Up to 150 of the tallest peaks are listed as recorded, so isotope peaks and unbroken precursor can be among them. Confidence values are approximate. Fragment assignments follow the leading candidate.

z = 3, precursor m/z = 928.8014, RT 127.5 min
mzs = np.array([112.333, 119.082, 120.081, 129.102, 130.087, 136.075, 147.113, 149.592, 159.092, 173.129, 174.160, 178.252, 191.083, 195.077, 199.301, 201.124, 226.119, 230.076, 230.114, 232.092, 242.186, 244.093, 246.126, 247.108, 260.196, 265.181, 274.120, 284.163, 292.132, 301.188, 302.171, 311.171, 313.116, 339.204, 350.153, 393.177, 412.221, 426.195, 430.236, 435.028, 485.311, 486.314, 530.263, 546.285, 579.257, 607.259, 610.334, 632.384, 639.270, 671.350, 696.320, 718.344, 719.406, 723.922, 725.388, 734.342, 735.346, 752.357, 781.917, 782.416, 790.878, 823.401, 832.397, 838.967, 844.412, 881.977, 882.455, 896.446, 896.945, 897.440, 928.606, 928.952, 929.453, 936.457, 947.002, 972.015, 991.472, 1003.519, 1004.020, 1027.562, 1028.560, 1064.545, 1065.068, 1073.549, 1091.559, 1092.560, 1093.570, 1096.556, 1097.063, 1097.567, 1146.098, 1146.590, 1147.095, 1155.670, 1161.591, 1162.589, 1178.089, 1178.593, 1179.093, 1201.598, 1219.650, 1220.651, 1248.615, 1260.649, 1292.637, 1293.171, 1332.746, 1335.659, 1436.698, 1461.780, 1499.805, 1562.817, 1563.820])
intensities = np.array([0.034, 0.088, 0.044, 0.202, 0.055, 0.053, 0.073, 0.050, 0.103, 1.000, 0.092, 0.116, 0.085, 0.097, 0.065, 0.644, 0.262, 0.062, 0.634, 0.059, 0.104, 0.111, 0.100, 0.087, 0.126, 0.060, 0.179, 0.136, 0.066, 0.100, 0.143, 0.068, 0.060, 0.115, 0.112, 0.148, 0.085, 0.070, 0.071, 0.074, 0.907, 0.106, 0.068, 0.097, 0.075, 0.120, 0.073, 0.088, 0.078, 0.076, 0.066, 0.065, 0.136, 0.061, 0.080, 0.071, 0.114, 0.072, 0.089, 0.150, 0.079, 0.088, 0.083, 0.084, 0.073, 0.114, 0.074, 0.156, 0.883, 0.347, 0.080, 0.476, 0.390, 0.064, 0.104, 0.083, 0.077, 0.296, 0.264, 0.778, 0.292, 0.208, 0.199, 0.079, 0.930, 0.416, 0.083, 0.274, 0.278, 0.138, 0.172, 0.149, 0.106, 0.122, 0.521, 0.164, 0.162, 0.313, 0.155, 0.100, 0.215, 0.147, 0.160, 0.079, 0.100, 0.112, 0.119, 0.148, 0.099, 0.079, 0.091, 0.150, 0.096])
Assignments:
- imm(F), 120.081
- y1-H2O, 129.102
- y1-NH3, 130.087
- imm(Y), 136.075
- y1, 147.113
- imm(W), 159.092
- a2, 173.129
- b2, 201.124
- PQ internal, 226.119
- TQ internal, 230.114
- y2-H2O, 242.186
- NE internal, 244.093
- y2, 260.196
- b3-H2O, 284.163
- QY internal, 292.132
- b3, 302.171
- PQL internal, 339.204
- YW internal, 350.153
- TQY internal, 393.177
- b4-H2O, 412.221
- b4, 430.236
- y4, 485.311
- y4 iso1, 486.314
- y9(2+), 546.285
- TQYW internal, 579.257
- PQM[+15.9949]SF internal, 607.259
- y10(2+), 610.334
- y5, 632.384
- y6, 719.406
- y13(2+), 781.917
- y13(2+) iso1, 782.416
- y15(2+), 881.977
- y17(2+), 1003.519
- y17(2+) iso1, 1004.020
- y9-CH4SO, 1027.562
- y9-CH4SO iso1, 1028.560
- y9-H2O, 1073.549
- y9, 1091.559
- y9 iso1, 1092.560
- y9 iso2, 1093.570
- y18(2+), 1096.556
- y18(2+) iso1, 1097.063
- y18(2+) iso2, 1097.567
- y19-CH4SO(2+), 1146.098
- y19-CH4SO(2+) iso1, 1146.590
- y19-CH4SO(2+) iso2, 1147.095
- y19(2+), 1178.089
- y19(2+) iso1, 1178.593
- y19(2+) iso2, 1179.093
- y10, 1219.650
- y10 iso1, 1220.651
- y21-CH4SO(2+), 1260.649
- y21(2+), 1292.637
- y11, 1332.746
- y12, 1461.780
- y13, 1562.817
- y13 iso1, 1563.820
Proposed peptide: TVTQYWNESLTELKPQM[+15.9949]SFPQLK
Match confidence: 0.99
Lower-ranked matches: -
Formula: C126H194N30O39S; Precursor error: -0.6 ppm; Explained intensity: 62%; Protein: Probable methylmalonate-semialdehyde/malonate-semialdehyde dehydrogenase [acylating], mitochondrial (alh-8, P52713); Residues: 501-523; Neutral mass: 2783.382 Da

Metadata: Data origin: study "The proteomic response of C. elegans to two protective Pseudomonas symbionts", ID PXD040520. The origin of the sample is Caenorhabditis elegans. Recorded for this sample: material: whole body; genotype: wild type; treatment: Escherichia coli OP50 (control); time: 12 h post L4 (young adult); medium: peptone-free medium plates. Protease for the digest: trypsin. Measured on Orbitrap Fusion Lumos (HCD).